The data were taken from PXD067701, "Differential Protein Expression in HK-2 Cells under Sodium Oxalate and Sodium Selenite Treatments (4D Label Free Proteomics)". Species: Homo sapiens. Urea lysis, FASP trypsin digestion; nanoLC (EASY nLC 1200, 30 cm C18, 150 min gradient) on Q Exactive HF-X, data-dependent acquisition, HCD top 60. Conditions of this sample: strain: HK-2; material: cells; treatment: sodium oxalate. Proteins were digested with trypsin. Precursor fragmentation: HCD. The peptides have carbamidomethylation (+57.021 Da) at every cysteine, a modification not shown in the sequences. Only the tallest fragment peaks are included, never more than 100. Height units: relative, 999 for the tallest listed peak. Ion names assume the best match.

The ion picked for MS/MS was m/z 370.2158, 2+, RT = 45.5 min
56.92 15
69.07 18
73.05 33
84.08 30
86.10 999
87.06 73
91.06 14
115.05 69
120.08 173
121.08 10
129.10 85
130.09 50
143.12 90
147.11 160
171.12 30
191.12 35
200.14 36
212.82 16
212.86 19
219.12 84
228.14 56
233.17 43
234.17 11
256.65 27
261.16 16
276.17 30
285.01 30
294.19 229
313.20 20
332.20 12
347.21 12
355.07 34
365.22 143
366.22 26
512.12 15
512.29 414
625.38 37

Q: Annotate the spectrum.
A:
- imm K-NH3, 84.08
- imm L/I, 86.10
- a2, 87.06
- b2, 115.05
- imm F, 120.08
- imm F iso1, 121.08
- y1-H2O, 129.10
- y1-NH3, 130.09
- int(GI-CO), 143.12
- y1, 147.11
- int(GI), 171.12
- int(FA-CO), 191.12
- a3, 200.14
- int(FA), 219.12
- b3, 228.14
- int(IF-CO), 233.17
- y4++, 256.65
- int(IF), 261.16
- y2-H2O, 276.17
- y2, 294.19
- y5++, 313.20
- int(IFA), 332.20
- y3-H2O, 347.21
- y3, 365.22
- y4, 512.29
- y5, 625.38

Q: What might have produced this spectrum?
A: {"GGIFAFK": 0.98}